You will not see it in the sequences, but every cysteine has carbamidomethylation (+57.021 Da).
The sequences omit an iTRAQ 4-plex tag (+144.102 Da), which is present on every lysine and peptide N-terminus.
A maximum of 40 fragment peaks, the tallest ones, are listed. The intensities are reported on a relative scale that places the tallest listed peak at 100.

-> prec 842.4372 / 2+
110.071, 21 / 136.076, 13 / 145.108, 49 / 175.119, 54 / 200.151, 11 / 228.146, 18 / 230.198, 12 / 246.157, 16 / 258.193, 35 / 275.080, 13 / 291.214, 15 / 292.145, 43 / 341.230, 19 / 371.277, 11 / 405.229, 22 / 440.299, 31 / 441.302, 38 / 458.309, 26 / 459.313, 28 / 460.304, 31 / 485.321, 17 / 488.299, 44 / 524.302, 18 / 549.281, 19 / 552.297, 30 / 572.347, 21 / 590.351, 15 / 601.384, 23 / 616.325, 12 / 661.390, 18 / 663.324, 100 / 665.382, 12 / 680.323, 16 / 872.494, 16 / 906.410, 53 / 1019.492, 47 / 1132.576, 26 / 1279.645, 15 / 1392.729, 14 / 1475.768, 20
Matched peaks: 145.11 -> whole tag | 175.12 -> y1 | 275.08 -> int. GGC | 292.15 -> b1 | 341.23 -> b2-CH4SO | 405.23 -> b2 | 488.30 -> b3-CH4SO | 524.30 -> a3 | 549.28 -> y4 | 552.30 -> b3 | 601.38 -> b4-CH4SO | 663.32 -> y6 | 665.38 -> b4 | 906.41 -> y9 | 1019.49 -> y10 | 1132.58 -> y11 | 1279.65 -> y12 | 1392.73 -> y13
Candidates:
#1 M[Oxidation]LFLLGADGGCITR | very high, 99%
Modified residues: oxidation on M1; Monoisotopic mass: 1682.8606 Da; Share of listed intensity explained: 58%; Protein match: NADH-ubiquinone oxidoreductase 75 kDa subunit, mitochondrial (Ndufs1, Q91VD9); Location: 544-557

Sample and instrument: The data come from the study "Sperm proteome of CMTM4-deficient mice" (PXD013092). Sample source (organism): Mus musculus. The sample: material: sperm; itraq mix: Cmtm4 knockout and wild type. The digesting enzyme was trypsin. Which instrument? Q Exactive.